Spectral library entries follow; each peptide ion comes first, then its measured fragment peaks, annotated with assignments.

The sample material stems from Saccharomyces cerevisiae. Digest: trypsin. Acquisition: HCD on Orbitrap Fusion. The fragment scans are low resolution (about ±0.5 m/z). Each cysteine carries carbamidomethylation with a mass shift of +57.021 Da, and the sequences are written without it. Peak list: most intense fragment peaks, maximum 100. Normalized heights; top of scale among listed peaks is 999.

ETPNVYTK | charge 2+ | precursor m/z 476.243
120.11 <42>;
128.05 <76>;
129.03 <116> (y1-H2O);
130.01 <112>;
136.02 <133> (immonium Y);
137.06 <142>;
139.98 <226>;
141.04 <40>;
143.14 <67>;
147.00 <109> (y1);
155.09 <78>;
158.06 <115>;
167.02 <76>;
171.02 <102>;
172.04 <38>;
173.04 <127>;
183.08 <52>;
184.04 <52>;
185.04 <303>;
186.02 <51>;
195.05 <33>;
199.12 <158>;
200.16 <48>;
201.02 <70>;
203.08 <172> (a2);
209.07 <33>;
212.04 <176>;
213.11 <192> (b2-H2O);
214.12 <41>;
227.16 <61>;
229.14 <51>;
230.13 <42>;
231.12 <129> (b2);
235.00 <46>;
248.11 <112> (y2);
249.15 <39>;
254.07 <37>;
263.20 <34>;
264.15 <43>;
266.06 <57>;
272.05 <54>;
283.14 <38>;
286.25 <36>;
311.13 <151> (b3-NH3);
312.25 <57>;
352.48 <173>;
353.14 <72>;
355.97 <33>;
361.33 <999> (y6 2+);
369.43 <46>;
370.35 <58>;
375.23 <47>;
393.25 <36>;
411.24 <284> (y3);
412.31 <81> (y3 isotope);
413.37 <70>;
414.40 <41>;
419.24 <34>;
424.22 <93> (b4-H2O);
426.24 <37>;
429.26 <40>;
444.19 <39>;
446.18 <49>;
458.44 <63>;
461.13 <32>;
466.85 <39>;
472.27 <39>;
474.23 <84>;
478.31 <56>;
479.35 <46>;
503.28 <50>;
506.16 <36>;
507.17 <42>;
510.19 <133> (y4);
511.43 <45>;
523.14 <33>;
557.44 <33>;
575.28 <50>;
591.23 <33>;
593.08 <37>;
607.36 <54>;
613.74 <48>;
624.31 <184> (y5);
625.22 <58> (y5 isotope);
635.17 <51>;
663.44 <45>;
689.38 <41>;
690.25 <39>;
704.41 <50>;
721.36 <454> (y6);
722.31 <211> (y6 isotope);
725.39 <114>;
726.40 <35>;
739.31 <67>;
826.41 <55>;
827.33 <43>;
838.30 <48>;
839.32 <34>;
955.58 <52>;
956.41 <40>
Conf.: confident, 99%

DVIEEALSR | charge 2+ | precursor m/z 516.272
120.03 <217>;
129.08 <87>;
130.07 <100>;
136.02 <202>;
137.01 <121>;
142.04 <70>;
143.02 <103>;
147.02 <92>;
155.01 <73>;
157.04 <91> (y1-H2O);
159.05 <279>;
169.05 <336>;
171.14 <61>;
173.05 <123>;
175.00 <119> (y1);
183.11 <73>;
185.07 <556>;
187.05 <999> (a2);
187.98 <88>;
197.09 <180> (b2-H2O);
199.03 <65>;
201.04 <303>;
206.10 <74>;
210.09 <94>;
212.07 <60>;
213.04 <109>;
215.08 <602> (b2);
216.15 <105>;
217.06 <81>;
229.09 <88>;
233.13 <333>;
238.52 <88>;
239.21 <167>;
243.13 <151>;
245.07 <60> (y2-NH3);
251.08 <249>;
252.04 <83>;
254.18 <61>;
262.12 <104> (y2);
263.07 <106>;
282.11 <95>;
284.07 <228>;
286.21 <81>;
308.91 <118>;
310.06 <94>;
314.06 <87>;
328.13 <119> (b3);
328.93 <136>;
332.17 <105>;
339.96 <69>;
340.99 <65>;
342.13 <59>;
342.97 <58>;
357.23 <92> (y3-H2O);
361.14 <59>;
367.07 <213>;
368.08 <57>;
369.09 <74>;
372.15 <63>;
373.31 <60>;
375.20 <89> (y3);
379.24 <75>;
380.19 <99>;
385.18 <437>;
409.23 <80> (y7 2+);
423.56 <147>;
446.14 <237> (y4);
456.10 <201>;
457.13 <108>;
458.18 <99>;
463.42 <68>;
471.48 <68>;
473.15 <76>;
476.23 <843>;
477.34 <253>;
484.11 <192>;
485.20 <80>;
498.38 <96>;
506.89 <60>;
508.08 <74>;
509.22 <56>;
533.30 <63>;
536.86 <198>;
538.03 <58>;
547.27 <345>;
548.23 <180>;
549.29 <57>;
575.28 <378> (y5);
576.36 <145> (y5 isotope);
586.31 <122> (b5);
603.43 <118>;
634.94 <95>;
646.41 <84>;
661.27 <102>;
686.26 <91>;
704.33 <784> (y6);
705.29 <270> (y6 isotope);
817.41 <619> (y7);
818.40 <360> (y7 isotope);
819.30 <91>
Conf.: confident, 99%

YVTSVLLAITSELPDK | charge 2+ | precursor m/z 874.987
120.08 <180>;
136.06 <580>;
147.08 <138> (y1);
155.06 <104>;
159.00 <95>;
171.09 <105>;
173.03 <96>;
185.00 <176>;
186.11 <97>;
200.11 <92>;
201.05 <181>;
213.04 <93>;
215.03 <99>;
217.08 <87>;
227.09 <86>;
235.09 <603> (a2);
243.04 <103>;
244.07 <89>;
262.09 <126> (y2);
263.15 <571> (b2);
268.21 <87>;
270.15 <214>;
288.08 <147>;
300.06 <89>;
314.16 <135>;
327.24 <95>;
341.11 <119>;
342.13 <88>;
346.06 <130> (b3-H2O);
350.21 <104>;
356.26 <102>;
357.14 <107>;
359.19 <999> (y3);
360.14 <147> (y3 isotope);
364.11 <192> (b3);
369.21 <118>;
371.27 <87>;
383.19 <133>;
397.01 <90>;
401.13 <151>;
413.18 <135>;
414.13 <100>;
415.15 <203>;
416.18 <117>;
431.12 <136>;
433.14 <354> (b4-H2O);
434.10 <141> (b4-H2O isotope);
451.27 <116> (b4);
469.18 <99>;
472.26 <299> (y4);
485.31 <87>;
486.26 <99>;
496.28 <109>;
514.34 <150>;
515.26 <114>;
522.14 <126>;
532.21 <229> (b5-H2O);
533.25 <122>;
546.24 <105>;
550.33 <135> (b5);
567.32 <100>;
571.25 <88>;
573.75 <99>;
579.20 <87>;
583.07 <141>;
585.31 <123>;
597.26 <94>;
599.19 <95>;
615.16 <175>;
628.32 <205>;
629.25 <93>;
635.25 <117>;
645.20 <161>;
646.17 <89>;
661.20 <98>;
663.27 <135> (b6);
670.15 <111>;
688.30 <302> (y6);
689.25 <112> (y6 isotope);
728.42 <104>;
734.46 <91>;
764.49 <94>;
789.37 <530> (y7);
790.26 <161> (y7 isotope);
803.43 <99>;
829.37 <116>;
830.62 <89>;
839.22 <121>;
841.57 <104>;
847.39 <131> (b8);
856.69 <128>;
902.46 <567> (y8);
903.46 <243> (y8 isotope);
949.43 <118>;
973.50 <935> (y9);
974.50 <400> (y9 isotope);
1086.59 <602> (y10);
1087.60 <264> (y10 isotope);
1199.65 <268> (y11);
1200.64 <121> (y11 isotope)
Conf.: confident, 99%

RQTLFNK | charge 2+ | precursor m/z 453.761
120.03 <552> (immonium F);
121.00 <56>;
129.04 <999> (a1);
130.02 <410>;
136.00 <40>;
136.96 <60>;
147.06 <395> (y1);
154.97 <50>;
157.03 <105>;
171.09 <46>;
183.01 <30>;
184.04 <49>;
185.06 <52>;
193.72 <44>;
208.07 <68>;
209.03 <127>;
210.09 <46>;
212.15 <30>;
225.09 <27>;
226.08 <461>;
227.12 <102>;
234.03 <30>;
236.14 <82>;
240.12 <70>;
243.13 <39> (y2-H2O);
244.04 <170> (y2-NH3);
245.02 <44>;
250.10 <27>;
252.09 <31>;
257.09 <28> (a2);
258.07 <44>;
261.12 <208> (y2);
262.11 <104>;
263.05 <32>;
268.04 <54> (b2-NH3);
272.02 <34>;
285.10 <53> (b2);
288.07 <33>;
301.19 <39>;
307.99 <28>;
325.18 <30>;
342.23 <48>;
345.67 <38>;
358.20 <79> (a3);
367.09 <41>;
368.18 <72> (b3-H2O);
369.17 <44>;
374.26 <32>;
386.17 <241> (b3);
387.12 <47> (b3 isotope);
391.24 <38>;
408.18 <77> (y3);
409.20 <47>;
410.13 <28>;
413.89 <26>;
422.21 <35>;
427.18 <51>;
435.88 <69>;
436.84 <48>;
438.07 <47>;
444.50 <31>;
445.39 <171>;
456.13 <45>;
471.22 <256> (a4);
472.18 <79>;
482.27 <76> (b4-NH3);
483.34 <38>;
498.59 <35>;
499.28 <531> (b4);
500.25 <143> (b4 isotope);
516.33 <32>;
523.21 <28>;
601.30 <54>;
602.23 <37>;
618.34 <476>;
619.27 <150>;
622.36 <30> (y5);
628.36 <31> (b5-H2O);
629.19 <62>;
630.43 <39>;
631.25 <43>;
646.31 <621> (b5);
647.33 <140> (b5 isotope);
663.33 <92>;
664.30 <31>;
689.32 <97>;
690.36 <27>;
715.37 <32>;
716.35 <41>;
717.39 <26>;
732.42 <99> (y6-H2O or a6);
733.36 <43>;
743.37 <83> (b6-NH3);
744.35 <65>;
760.40 <286> (b6);
761.37 <456>;
762.39 <164>;
777.28 <52>;
778.43 <98>;
779.37 <34>
Conf.: confident, 99%

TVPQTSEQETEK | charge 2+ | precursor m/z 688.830
115.01 <56>;
129.12 <44>;
137.09 <23>;
155.02 <25>;
173.11 <191> (a2);
174.04 <21>;
186.13 <53>;
198.05 <42>;
201.11 <57> (b2);
212.97 <20>;
215.14 <29>;
226.10 <220>;
244.09 <24>;
258.02 <42>;
276.06 <31> (y2);
313.97 <21>;
325.03 <28>;
327.11 <46>;
328.14 <20>;
340.09 <21>;
349.90 <46>;
351.02 <21>;
359.55 <32>;
362.14 <32>;
373.10 <27>;
377.33 <25>;
379.10 <23>;
410.45 <31>;
414.00 <40>;
418.91 <27>;
421.05 <26>;
422.28 <26>;
426.03 <43>;
427.92 <22>;
432.15 <31>;
434.20 <28>;
435.16 <29>;
449.56 <19>;
469.25 <30>;
472.95 <27>;
475.51 <29>;
489.88 <25>;
494.13 <39>;
495.71 <26>;
503.21 <26>;
504.33 <29>;
505.77 <50>;
507.32 <39>;
510.00 <32>;
511.20 <27>;
514.19 <36>;
516.55 <28>;
522.47 <34>;
525.11 <19>;
527.17 <25> (b5);
530.26 <26>;
531.25 <39>;
537.91 <32>;
542.03 <20>;
549.14 <22>;
550.08 <22>;
553.13 <24>;
555.56 <19>;
556.27 <36>;
559.29 <27>;
564.52 <19>;
568.33 <22>;
570.98 <22>;
571.74 <32>;
573.75 <39>;
575.00 <30>;
580.01 <277> (y10-H2O 2+);
580.78 <105>;
581.96 <33>;
588.98 <999> (y10 2+);
591.22 <19>;
602.07 <26>;
624.73 <44>;
634.06 <22>;
635.18 <24>;
643.03 <22>;
652.97 <25>;
661.41 <30>;
670.43 <37>;
671.38 <33>;
672.30 <29>;
763.34 <40> (y6);
795.97 <27>;
833.24 <21>;
850.39 <58> (y7);
916.90 <24>;
925.16 <135>;
926.07 <56>;
951.36 <245> (y8);
952.40 <111> (y8 isotope);
1061.38 <26>;
1062.30 <30>;
1079.40 <39> (y9);
1176.51 <29> (y10);
1177.55 <34>
Conf.: confident, 99%

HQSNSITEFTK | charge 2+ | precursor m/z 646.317
110.18 <153>;
120.13 <238> (immonium F);
129.08 <285> (y1-H2O);
129.99 <226>;
136.11 <719>;
137.05 <325>;
147.07 <274> (y1);
154.99 <415>;
185.08 <204>;
186.04 <128>;
209.16 <193>;
210.05 <458>;
223.11 <216>;
226.98 <127>;
230.00 <131>;
234.21 <134>;
242.17 <115>;
248.05 <489> (y2 or b2-H2O);
248.99 <407>;
250.05 <719>;
251.07 <157>;
256.07 <127>;
266.06 <552> (b2);
266.98 <114>;
278.08 <345>;
284.12 <182>;
299.98 <162>;
345.10 <121>;
362.05 <397>;
370.17 <107>;
375.35 <133>;
387.22 <110>;
395.24 <341> (y3);
397.28 <173>;
416.17 <365>;
426.53 <221>;
433.96 <120>;
440.85 <376>;
441.78 <127>;
446.25 <111>;
449.84 <105>;
465.16 <136>;
465.95 <194>;
488.82 <138>;
491.05 <110>;
507.36 <213>;
508.30 <193>;
521.19 <117>;
522.32 <139>;
524.14 <170> (y4);
538.12 <152>;
539.15 <147>;
544.53 <108>;
552.11 <125>;
554.38 <121>;
556.20 <108>;
559.96 <105>;
561.21 <134>;
564.93 <192>;
568.80 <178>;
572.24 <108>;
574.04 <112>;
577.83 <123> (y10 2+);
579.21 <164>;
582.36 <212>;
583.66 <105>;
589.38 <129>;
597.53 <434>;
601.47 <107>;
619.37 <126>;
625.31 <261> (y5);
626.20 <130> (y5 isotope);
628.13 <169>;
628.91 <663>;
637.39 <999> (p-H2O 2+);
638.23 <235>;
650.42 <115>;
688.31 <164>;
713.30 <399>;
716.32 <157>;
752.79 <151>;
779.34 <110>;
788.49 <806>;
789.30 <445>;
802.38 <170>;
803.31 <122>;
851.39 <116>;
852.42 <746>;
879.35 <128> (b8-H2O);
897.41 <260> (b8);
898.46 <145> (b8 isotope);
930.49 <120>;
931.36 <133>;
939.43 <122> (y8);
1015.54 <229>;
1026.48 <662> (y9);
1027.45 <476> (y9 isotope);
1041.55 <132>;
1137.54 <140> (y10-NH3);
1154.49 <180> (y10)
Conf.: confident, 99%